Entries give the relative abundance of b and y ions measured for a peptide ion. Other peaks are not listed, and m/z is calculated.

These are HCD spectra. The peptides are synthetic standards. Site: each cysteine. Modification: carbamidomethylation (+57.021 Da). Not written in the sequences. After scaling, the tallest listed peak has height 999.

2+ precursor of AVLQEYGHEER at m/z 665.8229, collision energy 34
<pre>
1160.533   457 [y9]
1047.449   697 [y8]
919.390   999 [y7]
790.348   936 [y6]
627.284   472 [y5]
580.770   173 [y9^2+]
570.263   145 [y4]
524.228   56 [y8^2+]
460.199   34 [y7^2+]
433.204   191 [y3]
395.678   105 [y6^2+]
304.162   263 [y2]
284.197   160 [b3]
175.119   388 [y1]
171.113   591 [b2]
</pre>

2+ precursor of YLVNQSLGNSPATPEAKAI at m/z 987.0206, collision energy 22
<pre>
1355.717   163 [y14]
1345.675   391 [b13]
1268.684   75 [y13]
1155.600   322 [y12]
1076.537   173 [b10]
989.505   53 [b9]
984.536   173 [y10]
921.473   321 [b18^2+]
897.504   248 [y9]
848.947   103 [y17^2+]
818.441   128 [b7]
799.413   180 [y16^2+]
729.414   172 [y7]
705.357   29 [b6]
628.366   999 [y6]
618.325   116 [b5]
402.271   96 [y4]
376.223   34 [b3]
331.234   94 [y3]
277.155   45 [b2]
</pre>

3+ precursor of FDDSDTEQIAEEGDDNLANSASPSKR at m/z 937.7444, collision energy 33
<pre>
1873.889   22 [y18]
1760.805   157 [y17]
1689.767   86 [y16]
1560.725   143 [y15]
1431.682   272 [y14]
1374.661   64 [y13]
1332.579   48 [y25^2+]
1275.065   50 [y24^2+]
1259.634   170 [y12]
1217.552   62 [y23^2+]
1174.036   49 [y22^2+]
1144.607   213 [y11]
1122.459   29 [b10]
1116.522   100 [y21^2+]
1065.999   76 [y20^2+]
1051.422   79 [b9]
1030.564   162 [y10]
1001.477   122 [y19^2+]
938.337   65 [b8]
937.448   248 [y18^2+]
917.480   931 [y9]
880.906   504 [y17^2+]
846.443   825 [y8]
845.387   182 [y16^2+]
810.279   115 [b7]
780.866   180 [y15^2+]
732.400   539 [y7]
716.345   173 [y14^2+]
687.834   20 [y13^2+]
681.236   118 [b6]
645.368   380 [y6]
630.321   78 [y12^2+]
580.189   228 [b5]
574.331   670 [y5]
572.807   75 [y11^2+]
515.786   54 [y10^2+]
487.299   999 [y4]
465.162   164 [b4]
459.244   101 [y9^2+]
423.725   57 [y8^2+]
390.246   73 [y3]
378.130   493 [b3]
366.704   51 [y7^2+]
303.214   69 [y2]
287.669   25 [y5^2+]
263.103   647 [b2]
244.153   14 [y4^2+]
175.119   460 [y1]
</pre>

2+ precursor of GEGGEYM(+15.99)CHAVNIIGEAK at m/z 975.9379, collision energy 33
<pre>
1547.662   39 [b14]
1434.578   87 [b13]
1358.656   36 [y12]
1321.494   162 [b12]
1211.620   205 [y11]
1207.451   144 [b11]
1108.382   164 [b10]
1051.589   276 [y10]
1037.345   78 [b9]
914.531   358 [y9]
882.906   138 [y16^2+]
854.395   38 [y15^2+]
843.493   209 [y8]
825.884   26 [y14^2+]
774.334   25 [b14^2+]
761.363   190 [y13^2+]
744.425   378 [y7]
740.256   27 [b7]
717.792   108 [b13^2+]
679.831   69 [y12^2+]
661.250   122 [b12^2+]
630.382   98 [y6]
604.229   26 [b11^2+]
593.220   43 [b6]
526.298   21 [y10^2+]
517.298   535 [y5]
430.157   80 [b5]
404.214   999 [y4]
347.193   120 [y3]
301.114   33 [b4]
244.093   141 [b3]
218.150   679 [y2]
187.071   137 [b2]
147.113   248 [y1]
</pre>

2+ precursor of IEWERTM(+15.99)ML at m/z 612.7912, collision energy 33
<pre>
1111.491   418 [y8]
1093.480   119 [b8]
982.448   999 [y7]
962.440   246 [b7]
815.405   65 [b6]
796.369   271 [y6]
714.357   67 [b5]
667.327   145 [y5]
481.724   33 [b7^2+]
429.213   31 [b3]
263.142   99 [y2]
243.134   449 [b2]
132.102   90 [y1]
</pre>

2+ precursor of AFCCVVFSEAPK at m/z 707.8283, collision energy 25
<pre>
1343.612   2 [y11]
1196.544   282 [y10]
1171.491   23 [b10]
1100.454   10 [b9]
1036.513   418 [y9]
971.411   9 [b8]
884.379   35 [b7]
876.483   296 [y8]
777.414   575 [y7]
737.311   92 [b6]
678.346   456 [y6]
672.310   101 [y11^2+]
638.242   107 [b5]
598.776   999 [y10^2+]
539.174   67 [b4]
531.277   246 [y5]
518.760   16 [y9^2+]
444.245   60 [y4]
379.143   292 [b3]
315.203   145 [y3]
244.166   310 [y2]
219.113   168 [b2]
147.113   22 [y1]
</pre>

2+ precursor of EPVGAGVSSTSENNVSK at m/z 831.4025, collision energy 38
<pre>
1435.702   30 [y15]
1336.634   255 [y14]
1279.612   111 [y13]
1208.575   413 [y12]
1151.554   162 [y11]
1052.485   999 [y10]
965.453   340 [y9]
878.421   253 [y8]
777.374   322 [y7]
690.342   155 [y6]
610.320   90 [b7]
561.299   439 [y5]
511.251   33 [b6]
454.230   74 [b5]
447.256   283 [y4]
383.193   106 [b4]
333.213   231 [y3]
326.171   41 [b3]
234.145   584 [y2]
227.103   246 [b2]
147.113   149 [y1]
</pre>

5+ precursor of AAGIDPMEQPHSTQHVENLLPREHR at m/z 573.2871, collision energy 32
<pre>
1104.057   60 [y18^2+]
1039.536   45 [y17^2+]
975.506   519 [y16^2+]
926.980   138 [y15^2+]
888.442   50 [y22^3+]
858.450   445 [y14^2+]
851.083   164 [b23^3+]
850.747   86 [y21^3+]
814.934   172 [y13^2+]
812.405   471 [y20^3+]
780.054   405 [y19^3+]
764.411   124 [y12^2+]
736.374   384 [y18^3+]
700.381   282 [y11^2+]
693.359   105 [y17^3+]
650.673   999 [y16^3+]
631.852   253 [y10^2+]
618.322   341 [y15^3+]
582.318   268 [y9^2+]
572.636   97 [y14^3+]
517.796   105 [y8^2+]
467.257   89 [y11^3+]
428.214   64 [b5]
347.691   45 [y5^2+]
313.187   96 [b4]
312.178   255 [y2]
200.103   362 [b3]
175.119   391 [y1]
143.081   420 [b2]
</pre>

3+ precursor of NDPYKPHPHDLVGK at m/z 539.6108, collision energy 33
<pre>
1127.632   31 [y10]
999.537   415 [y9]
902.484   33 [y8]
852.400   94 [b7]
765.425   461 [y7]
751.891   66 [y13^2+]
735.860   25 [b13^2+]
707.349   50 [b12^2+]
694.378   999 [y12^2+]
668.373   118 [y6]
657.815   66 [b11^2+]
645.851   206 [y11^2+]
618.288   15 [b5]
601.273   153 [b10^2+]
564.320   233 [y10^2+]
531.314   137 [y5]
500.272   289 [y9^2+]
451.746   76 [y8^2+]
416.287   121 [y4]
383.216   670 [y7^2+]
334.690   89 [y6^2+]
327.130   44 [b3]
303.203   83 [y3]
230.077   436 [b2]
204.134   399 [y2]
147.113   225 [y1]
</pre>

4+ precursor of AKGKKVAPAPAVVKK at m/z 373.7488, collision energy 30
<pre>
1019.636   2 [b11]
880.561   7 [y9]
851.546   64 [b9]
809.524   28 [y8]
780.509   34 [b8]
712.472   64 [y7]
683.456   98 [b7]
646.924   2 [y13^2+]
641.434   326 [y6]
612.419   38 [b6]
559.856   15 [b12^2+]
554.366   16 [y11^2+]
544.382   246 [y5]
513.351   50 [b5]
510.322   181 [b11^2+]
490.319   4 [y10^2+]
474.803   130 [b10^2+]
473.345   270 [y4]
449.294   6 [b14^3+]
440.784   44 [y9^2+]
431.619   37 [y13^3+]
426.277   999 [b9^2+]
405.266   233 [y8^2+]
390.758   290 [b8^2+]
385.256   50 [b4]
374.276   407 [y3]
369.913   3 [y11^3+]
356.739   55 [y7^2+]
342.232   241 [b7^2+]
340.550   8 [b11^3+]
327.215   15 [y10^3+]
321.221   829 [y6^2+]
316.871   139 [b10^3+]
306.713   151 [b6^2+]
294.192   17 [y9^3+]
284.520   62 [b9^3+]
275.208   389 [y2]
272.694   3 [y5^2+]
270.513   252 [y8^3+]
260.841   124 [b8^3+]
237.176   113 [y4^2+]
228.490   7 [b7^3+]
200.139   227 [b2]
193.132   9 [b4^2+]
187.642   88 [y3^2+]
182.132   5 [y5^3+]
147.113   300 [y1]
138.108   1 [y2^2+]
</pre>

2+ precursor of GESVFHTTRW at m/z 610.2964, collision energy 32
<pre>
1033.521   253 [y8]
1015.496   22 [b9]
946.489   127 [y7]
859.394   9 [b8]
847.421   999 [y6]
758.347   26 [b7]
700.353   842 [y5]
657.299   88 [b6]
581.786   26 [y9^2+]
563.294   568 [y4]
520.240   13 [b5]
517.264   488 [y8^2+]
508.251   200 [b9^2+]
473.748   87 [y7^2+]
462.246   157 [y3]
424.214   301 [y6^2+]
373.172   90 [b4]
361.198   42 [y2]
350.680   265 [y5^2+]
274.103   399 [b3]
205.097   63 [y1]
187.071   305 [b2]
</pre>

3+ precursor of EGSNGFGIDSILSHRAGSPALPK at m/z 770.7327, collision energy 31
<pre>
1233.706   36 [y12]
1120.622   37 [y11]
1034.016   50 [b21^2+]
1033.590   31 [y10]
1019.047   80 [y20^2+]
977.474   56 [b20^2+]
962.026   319 [y19^2+]
933.515   233 [y18^2+]
859.981   999 [y17^2+]
831.470   203 [y16^2+]
774.928   530 [y15^2+]
740.430   24 [y8]
717.415   226 [y14^2+]
673.899   31 [y13^2+]
617.357   97 [y12^2+]
592.236   22 [b6]
560.815   108 [y11^2+]
525.340   43 [y5]
517.299   37 [y10^2+]
445.168   23 [b5]
388.146   17 [b4]
357.250   46 [y3]
274.103   14 [b3]
244.166   606 [y2]
187.071   43 [b2]
147.113   57 [y1]
</pre>

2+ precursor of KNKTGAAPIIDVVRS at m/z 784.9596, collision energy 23
<pre>
1198.679   462 [y12]
1109.631   208 [b11]
1097.631   251 [y11]
1040.610   106 [y10]
969.573   303 [y9]
898.536   708 [y8]
732.438   215 [b14^2+]
720.912   999 [y14^2+]
671.383   542 [b7]
663.891   455 [y13^2+]
600.346   169 [b6]
575.315   127 [y5]
472.288   144 [b4]
460.288   313 [y4]
371.240   350 [b3]
243.145   173 [b2]
</pre>

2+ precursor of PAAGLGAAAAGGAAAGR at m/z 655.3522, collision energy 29
<pre>
1070.570   274 [y14]
900.465   999 [y12]
843.443   281 [y11]
772.406   666 [y10]
701.369   345 [y9]
680.373   170 [b9]
630.332   521 [y8]
609.336   238 [b8]
559.295   267 [y7]
538.298   205 [b7]
502.273   98 [y6]
467.261   153 [b6]
410.240   330 [b5]
297.156   286 [b4]
240.134   250 [b3]
232.140   73 [y2]
175.119   191 [y1]
169.097   257 [b2]
</pre>